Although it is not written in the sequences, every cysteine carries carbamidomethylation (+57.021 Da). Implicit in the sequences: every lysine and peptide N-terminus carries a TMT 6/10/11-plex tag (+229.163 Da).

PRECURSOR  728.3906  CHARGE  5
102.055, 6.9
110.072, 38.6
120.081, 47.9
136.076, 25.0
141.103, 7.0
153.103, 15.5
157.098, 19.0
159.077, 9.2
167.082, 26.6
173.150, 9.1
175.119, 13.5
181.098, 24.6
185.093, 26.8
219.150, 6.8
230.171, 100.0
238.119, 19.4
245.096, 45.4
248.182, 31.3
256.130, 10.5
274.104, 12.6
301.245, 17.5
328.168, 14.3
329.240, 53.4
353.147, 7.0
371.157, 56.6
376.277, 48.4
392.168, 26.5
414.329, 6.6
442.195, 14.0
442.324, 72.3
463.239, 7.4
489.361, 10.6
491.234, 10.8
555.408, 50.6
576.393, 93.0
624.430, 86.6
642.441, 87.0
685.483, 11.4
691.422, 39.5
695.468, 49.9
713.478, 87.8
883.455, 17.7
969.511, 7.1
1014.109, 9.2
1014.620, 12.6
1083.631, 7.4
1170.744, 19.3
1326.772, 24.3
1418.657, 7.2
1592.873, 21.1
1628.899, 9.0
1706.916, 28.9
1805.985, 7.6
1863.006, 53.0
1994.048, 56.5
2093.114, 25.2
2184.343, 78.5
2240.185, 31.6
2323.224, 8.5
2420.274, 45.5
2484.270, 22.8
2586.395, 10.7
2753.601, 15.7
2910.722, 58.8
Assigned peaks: 376.277: y1 | 489.361: y2 | 576.393: y3 | 691.422: y4 | 969.511: y6 | 1326.772: y7 | 1592.873: y9 | 1706.916: y10 | 1805.985: y11 | 1863.006: y12 | 1994.048: y13 | 2093.114: y14 | 2240.185: y15 | 2484.270: y17 | 329.240: b1 | 442.324: b2 | 555.408: b3 | 642.441: b4 | 713.478: b5 | 1083.631: b9 | 2323.224: y16-CH4SO | 2420.274: y17-CH4SO | 624.430: b4-H2O | 695.468: b5-H2O | 301.245: a1 | 414.329: a2 | 685.483: a5 | 157.098: GV internal | 159.077: SA internal | 167.082: PS-H2O internal | 185.093: PS internal | 238.119: SAP-H2O internal | 245.096: PM(+15.99) internal | 256.130: SAP internal | 274.104: SAD internal | 371.157: PSAD internal | 392.168: PM(+15.99)F internal | 442.195: PSADA internal | 491.234: PM(+15.99)FV internal | 102.055: imm. E | 110.072: imm. H | 120.081: imm. F | 136.076: imm. Y | 230.171: cleaved tag
Sequence: VIISAPSADAPM(+15.99)FVMGVNHEKYDN(+0.98)SLK
Reliability: tentative
Lower-ranked matches: VIISAPSADAPMFVM(+15.99)GVNHEKYDN(+0.98)SLK - tentative
Same sequence; the site is what is uncertain.
Precursor neutral mass: 3636.917 Da

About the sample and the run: Taxonomy: Homo sapiens. The sample: strain: iPSC line with NKX2-1 GFP and SFTPC tdTomato reporters; material: iPSC-derived alveolar epithelial type 2 cells; genotype: doxycycline-inducible KRAS G12D in AAVS1; extract: whole proteome; tmt mix: doxycycline vs vehicle. Proteolysis was carried out with trypsin. Recorded on Q Exactive HF-X. Charge deconvolution was applied to those fragments whose charge was readable.